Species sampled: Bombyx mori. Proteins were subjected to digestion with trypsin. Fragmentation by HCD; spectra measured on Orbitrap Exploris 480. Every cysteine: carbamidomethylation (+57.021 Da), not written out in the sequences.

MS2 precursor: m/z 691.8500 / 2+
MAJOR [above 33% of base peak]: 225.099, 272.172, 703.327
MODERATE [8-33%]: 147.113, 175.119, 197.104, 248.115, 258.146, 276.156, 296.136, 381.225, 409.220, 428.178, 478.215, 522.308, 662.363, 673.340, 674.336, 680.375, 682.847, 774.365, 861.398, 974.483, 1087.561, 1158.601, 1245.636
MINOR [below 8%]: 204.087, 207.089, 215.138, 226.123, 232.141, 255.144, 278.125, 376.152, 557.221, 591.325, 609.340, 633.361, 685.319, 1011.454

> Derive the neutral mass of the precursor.
1381.685 Da, the result of (m/z minus 1.00728) times 2.

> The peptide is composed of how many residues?
Residue count: 13.

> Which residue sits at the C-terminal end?
Lysine, i.e. K.

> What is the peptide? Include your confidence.
  HSAILSAPQSDEK (99%)

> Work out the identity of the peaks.
147.11 y1
197.10 a2
207.09 b2-H2O
225.10 b2
258.15 y2-H2O
276.16 y2
278.13 b3-H2O
296.14 b3
381.23 a4
409.22 b4
428.18 internal PQSD
478.22 y4
522.31 b5
557.22 internal PQSDE
591.33 b6-H2O
609.34 b6
662.36 b7-H2O
680.38 b7
682.85 precursor-H2O 2+
685.32 y6-H2O
703.33 y6
774.37 y7
861.40 y8
974.48 y9
1087.56 y10
1158.60 y11
1245.64 y12

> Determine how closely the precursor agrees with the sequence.
The m/z calculates to 691.8492, so the error is +1.2 ppm.

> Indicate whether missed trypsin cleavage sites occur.
The peptide contains none.

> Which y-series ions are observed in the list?
y1, y2, y4, y6, y7, y8, y9, y10, y11 and y12.